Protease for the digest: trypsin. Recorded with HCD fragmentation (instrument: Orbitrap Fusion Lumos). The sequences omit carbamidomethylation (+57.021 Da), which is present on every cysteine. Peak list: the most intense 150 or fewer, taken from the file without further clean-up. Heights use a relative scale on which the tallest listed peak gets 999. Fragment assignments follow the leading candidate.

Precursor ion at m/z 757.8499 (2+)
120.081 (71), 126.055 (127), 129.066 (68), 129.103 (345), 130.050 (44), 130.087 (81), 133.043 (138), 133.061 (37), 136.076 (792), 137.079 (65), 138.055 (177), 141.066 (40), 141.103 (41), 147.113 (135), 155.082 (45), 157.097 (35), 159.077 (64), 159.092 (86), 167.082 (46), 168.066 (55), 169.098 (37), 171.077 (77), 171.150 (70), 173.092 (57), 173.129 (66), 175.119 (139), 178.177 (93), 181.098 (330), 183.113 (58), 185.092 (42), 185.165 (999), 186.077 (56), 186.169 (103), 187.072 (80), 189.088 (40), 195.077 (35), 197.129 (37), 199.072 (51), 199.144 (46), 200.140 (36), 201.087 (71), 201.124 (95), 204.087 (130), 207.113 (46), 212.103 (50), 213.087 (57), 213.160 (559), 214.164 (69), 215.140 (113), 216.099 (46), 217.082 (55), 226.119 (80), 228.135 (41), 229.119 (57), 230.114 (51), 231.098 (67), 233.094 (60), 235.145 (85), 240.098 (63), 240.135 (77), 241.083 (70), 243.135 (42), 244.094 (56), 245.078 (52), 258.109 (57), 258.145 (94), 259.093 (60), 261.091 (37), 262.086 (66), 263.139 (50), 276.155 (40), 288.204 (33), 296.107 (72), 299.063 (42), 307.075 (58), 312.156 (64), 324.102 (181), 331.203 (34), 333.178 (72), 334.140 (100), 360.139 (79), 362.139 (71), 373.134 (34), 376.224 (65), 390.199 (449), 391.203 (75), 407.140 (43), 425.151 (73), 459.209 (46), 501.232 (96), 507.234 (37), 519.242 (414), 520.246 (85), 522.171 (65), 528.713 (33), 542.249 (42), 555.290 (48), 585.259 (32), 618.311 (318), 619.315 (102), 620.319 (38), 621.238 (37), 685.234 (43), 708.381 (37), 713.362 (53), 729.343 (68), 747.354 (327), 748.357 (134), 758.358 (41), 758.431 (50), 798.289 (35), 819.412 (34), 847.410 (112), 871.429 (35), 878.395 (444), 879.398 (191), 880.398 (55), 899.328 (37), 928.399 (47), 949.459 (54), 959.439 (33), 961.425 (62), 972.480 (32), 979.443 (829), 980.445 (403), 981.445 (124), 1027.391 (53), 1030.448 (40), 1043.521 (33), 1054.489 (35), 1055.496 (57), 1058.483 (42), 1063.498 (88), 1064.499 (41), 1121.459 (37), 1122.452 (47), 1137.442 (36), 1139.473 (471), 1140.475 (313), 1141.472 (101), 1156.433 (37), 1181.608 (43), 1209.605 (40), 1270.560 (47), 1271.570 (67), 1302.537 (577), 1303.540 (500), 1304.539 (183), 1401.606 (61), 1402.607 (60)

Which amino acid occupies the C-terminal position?
That is lysine (K).

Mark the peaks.
129.103 is y1-H2O, 130.087 is y1-NH3, 133.043 is C(cam) immonium, 136.076 is Y immonium, 137.079 is Y immonium M+1, 147.113 is y1, 159.077 is int EG-CO, 185.165 is a2, 186.169 is a2 M+1, 187.072 is int EG, 201.124 is int EV-CO, 213.160 is b2, 214.164 is b2 M+1, 229.119 is int EV, 233.094 is int TM, 235.145 is int VY-CO, 244.094 is int EGG, 258.145 is y2-H2O, 261.091 is int ME, 262.086 is int CT, 263.139 is int VY, 276.155 is y2, 296.107 is int YC-CO, 324.102 is int YC, 333.178 is y3, 362.139 is int TME, 373.134 is int EGGE, 376.224 is b3, 390.199 is y4, 391.203 is y4 M+1, 407.140 is int YCT-H2O, 425.151 is int YCT, 501.232 is y5-H2O, 519.242 is y5, 520.246 is y5 M+1, 522.171 is int CTME, 618.311 is y6, 619.315 is y6 M+1, 620.319 is y6 M+2, 729.343 is y7-H2O, 747.354 is y7, 748.357 is y7 M+1, 878.395 is y8, 879.398 is y8 M+1, 880.398 is y8 M+2, 961.425 is y9-H2O, 979.443 is y9, 980.445 is y9 M+1, 981.445 is y9 M+2, 1121.459 is y10-H2O, 1122.452 is y10-NH3, 1139.473 is y10, 1140.475 is y10 M+1, 1141.472 is y10 M+2, 1302.537 is y11, 1303.540 is y11 M+1, 1304.539 is y11 M+2, 1401.606 is y12, 1402.607 is y12 M+1

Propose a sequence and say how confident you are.
  IVYCTMEVEGGEK: 0.99

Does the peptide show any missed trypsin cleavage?
There are none.

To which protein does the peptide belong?
Calcium-dependent secretion activator 1 (CADPS, Q9ULU8, Homo sapiens), residues 418 to 430 (shared; other genes: 5).